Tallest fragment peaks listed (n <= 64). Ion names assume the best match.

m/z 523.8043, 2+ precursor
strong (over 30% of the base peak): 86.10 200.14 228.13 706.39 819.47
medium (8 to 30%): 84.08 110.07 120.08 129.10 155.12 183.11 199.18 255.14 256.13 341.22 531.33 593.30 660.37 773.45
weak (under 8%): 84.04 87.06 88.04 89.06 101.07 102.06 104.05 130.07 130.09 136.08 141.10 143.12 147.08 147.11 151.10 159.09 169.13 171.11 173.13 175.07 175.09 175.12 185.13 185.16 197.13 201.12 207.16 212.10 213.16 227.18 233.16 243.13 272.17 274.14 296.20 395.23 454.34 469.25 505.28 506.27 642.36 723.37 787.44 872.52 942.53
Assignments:
175.12 y1 +R
272.17 y2 +P
506.27 y4 +SF
593.30 y5 +S
706.39 y6 +L
819.47 y7 +I
228.13 b2 +NI
341.22 b3 +I
255.14 y2-NH3
87.06 a1
200.14 a2
173.13 internal LS-CO
183.11 internal LS-H2O
199.18 internal II-CO
201.12 internal LS
227.18 internal II
86.10 Imm-L/I
120.08 Imm-F
Top hit: NIILSSFPR (very high)
PTMs: none
Formula: C48H79N13O13
Theoretical neutral mass: 1045.5920 Da
Mass error: +1.9 ppm
Intensity explained: 65%
Bonds covered: 6 of 8
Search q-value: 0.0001
Neutral mass: 1045.594 Da
Order taken from the database: N1-I2, S6-F7
Probably co-isolated: SSVLESIVGR, 2+, precursor 523.80. Ions: b2 175.07, b3 274.14, y5 531.33, y6 660.37, y7 773.45, y8 872.52

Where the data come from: The origin of the sample is Arabidopsis thaliana. Experimental condition: material: seedlings; time: 8 days growth, 6 h biotin labelling; medium: liquid medium; extract: streptavidin-purified biotinylated proteins, on-bead trypsin digest. Enzymatic digestion was performed using trypsin. The instrument was Q Exactive Plus.